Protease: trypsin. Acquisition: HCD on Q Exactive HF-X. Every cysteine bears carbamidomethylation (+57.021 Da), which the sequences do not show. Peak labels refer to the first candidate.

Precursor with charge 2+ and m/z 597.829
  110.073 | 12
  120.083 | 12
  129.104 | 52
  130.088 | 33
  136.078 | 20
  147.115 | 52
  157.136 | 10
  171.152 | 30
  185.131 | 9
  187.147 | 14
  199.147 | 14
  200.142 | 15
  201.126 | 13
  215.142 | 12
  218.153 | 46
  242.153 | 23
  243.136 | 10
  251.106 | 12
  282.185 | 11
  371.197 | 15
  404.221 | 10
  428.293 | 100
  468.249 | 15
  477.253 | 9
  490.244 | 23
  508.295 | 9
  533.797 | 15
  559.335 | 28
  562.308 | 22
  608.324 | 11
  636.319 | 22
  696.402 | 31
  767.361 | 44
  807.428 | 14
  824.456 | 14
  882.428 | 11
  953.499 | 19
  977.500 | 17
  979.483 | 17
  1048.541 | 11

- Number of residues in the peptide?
  The peptide has 11 residues.

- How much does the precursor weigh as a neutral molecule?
  1193.643 Da, where the mass equals 2 times (m/z − 1.00728).

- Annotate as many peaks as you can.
  147.115 [y1], 218.153 [y2], 428.293 [y4], 559.335 [y5], 696.402 [y6], 824.456 [y7], 953.499 [y8], 477.253 [y8^2], 533.797 [y9^2], 562.308 [y10^2], 242.153 [b3], 371.197 [b4], 636.319 [b6], 767.361 [b7], 977.500 [b9], 1048.541 [b10], 129.104 [y1-H2O], 130.088 [y1-NH3], 200.142 [y2-H2O], 201.126 [y2-NH3], 807.428 [y7-NH3], 404.221 [y7-NH3^2], 468.249 [y8-H2O^2], 608.324 [a6], 157.136 [int. LA-CO], 185.131 [int. LA], 215.142 [int. LE-CO], 243.136 [int. LE], 282.185 [int. PLA], 110.073 [imm(H)]

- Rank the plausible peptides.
  AGLEQHMPLAK, confident

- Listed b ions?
  b3, b4, b6, b7, b9 and b10.